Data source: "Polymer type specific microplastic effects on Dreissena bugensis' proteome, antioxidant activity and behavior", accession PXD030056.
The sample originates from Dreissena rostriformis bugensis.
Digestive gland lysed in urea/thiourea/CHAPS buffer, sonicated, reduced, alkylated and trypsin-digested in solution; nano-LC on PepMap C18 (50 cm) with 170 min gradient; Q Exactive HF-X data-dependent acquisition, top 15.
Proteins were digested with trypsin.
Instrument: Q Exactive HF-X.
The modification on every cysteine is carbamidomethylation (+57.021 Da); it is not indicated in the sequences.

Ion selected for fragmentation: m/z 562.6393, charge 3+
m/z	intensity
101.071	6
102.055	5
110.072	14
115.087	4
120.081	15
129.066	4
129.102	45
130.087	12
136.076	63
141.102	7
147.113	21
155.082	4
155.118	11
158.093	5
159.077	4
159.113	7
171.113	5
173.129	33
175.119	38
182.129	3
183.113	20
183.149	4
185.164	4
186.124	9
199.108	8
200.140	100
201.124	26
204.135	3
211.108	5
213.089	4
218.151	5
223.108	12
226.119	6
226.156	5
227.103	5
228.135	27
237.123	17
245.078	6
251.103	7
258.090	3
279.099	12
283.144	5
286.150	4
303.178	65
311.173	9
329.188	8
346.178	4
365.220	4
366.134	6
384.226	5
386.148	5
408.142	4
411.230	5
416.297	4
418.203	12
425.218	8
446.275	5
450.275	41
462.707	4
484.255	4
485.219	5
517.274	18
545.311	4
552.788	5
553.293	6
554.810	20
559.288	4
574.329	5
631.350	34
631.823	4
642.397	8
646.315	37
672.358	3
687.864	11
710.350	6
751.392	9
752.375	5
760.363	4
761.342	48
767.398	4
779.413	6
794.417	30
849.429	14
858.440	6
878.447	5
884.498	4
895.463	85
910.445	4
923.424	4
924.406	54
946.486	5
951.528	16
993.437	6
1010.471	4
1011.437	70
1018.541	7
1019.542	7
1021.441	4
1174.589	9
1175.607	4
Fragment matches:
101.071 Imm-Q
120.081 Imm-F
129.102 y1-H2O
130.087 y1-NH3
147.113 y1
183.113 y3 2+
200.140 y2-H2O
201.124 y2-NH3
218.151 y2
226.156 b2
365.220 y3
384.226 b4
425.218 y7 2+
446.275 y4-H2O
752.375 y6
779.413 y14 2+
849.429 y7
1174.589 y10
Peptide call: KPTGKPDLPCQVFAK
Confidence in the match: good, 90%
Competing matches: nothing close
Calculated monoisotopic mass: 1684.8971 Da
Cleavages seen: 9 of 14
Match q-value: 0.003